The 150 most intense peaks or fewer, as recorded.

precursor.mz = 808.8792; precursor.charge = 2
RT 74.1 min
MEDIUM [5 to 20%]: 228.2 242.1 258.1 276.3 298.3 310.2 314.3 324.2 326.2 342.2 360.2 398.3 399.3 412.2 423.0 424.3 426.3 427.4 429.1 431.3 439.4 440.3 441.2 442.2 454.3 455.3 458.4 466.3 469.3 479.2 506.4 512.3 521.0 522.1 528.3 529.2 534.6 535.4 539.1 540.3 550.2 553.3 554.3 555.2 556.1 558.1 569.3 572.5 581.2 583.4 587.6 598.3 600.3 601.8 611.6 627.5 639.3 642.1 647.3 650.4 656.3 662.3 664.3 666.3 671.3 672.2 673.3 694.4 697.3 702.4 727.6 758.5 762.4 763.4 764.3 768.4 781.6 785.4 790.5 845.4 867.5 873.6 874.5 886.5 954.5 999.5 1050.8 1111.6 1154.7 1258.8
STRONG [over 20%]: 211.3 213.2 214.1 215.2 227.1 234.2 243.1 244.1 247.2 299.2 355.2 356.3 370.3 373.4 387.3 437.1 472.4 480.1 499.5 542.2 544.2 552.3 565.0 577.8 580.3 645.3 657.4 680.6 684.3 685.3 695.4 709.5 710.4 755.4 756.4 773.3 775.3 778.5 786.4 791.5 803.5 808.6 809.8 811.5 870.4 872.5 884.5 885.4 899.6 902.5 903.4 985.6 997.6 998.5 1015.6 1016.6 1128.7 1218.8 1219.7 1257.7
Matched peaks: 247.2 = y2, 373.4 = b3, 472.4 = b4, 702.4 = b6, 902.5 = b8, 1015.6 = b9, 1128.7 = b10, 1257.7 = b11, 227.1 = b2-H2O, 355.2 = b3-H2O, 454.3 = b4-H2O, 569.3 = b5-H2O, 684.3 = b6-H2O, 755.4 = b7-H2O, 884.5 = b8-H2O, 885.4 = b8-NH3, 997.6 = b9-H2O, 1111.6 = b10-NH3, 886.5 = b8-NH3 M+1, 903.4 = b8 M+1, 1016.6 = b9 M+1, 1258.8 = b11 M+1
Ranked matches:
#1 EDQVDDAELLELVE, 99%
Modified residues: none; Monoisotopic mass: 1615.7465 Da; Intensity explained: 23%; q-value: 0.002; Termini: one end was not made by the enzyme; Order taken from the database: E1-Q3, A7-E8, V13-E14

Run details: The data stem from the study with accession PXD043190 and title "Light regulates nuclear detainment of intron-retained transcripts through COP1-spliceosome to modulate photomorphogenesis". The sample is from Arabidopsis thaliana. Sample conditions: genotype: DCS4 overexpression (Flag tag); treatment: immunoprecipitation bait DCS4 (Flag tag). Protein cleavage by trypsin. Fragmentation was carried out by HCD, with Orbitrap Fusion as the instrument. Expect fragment mass errors of up to 0.5 m/z.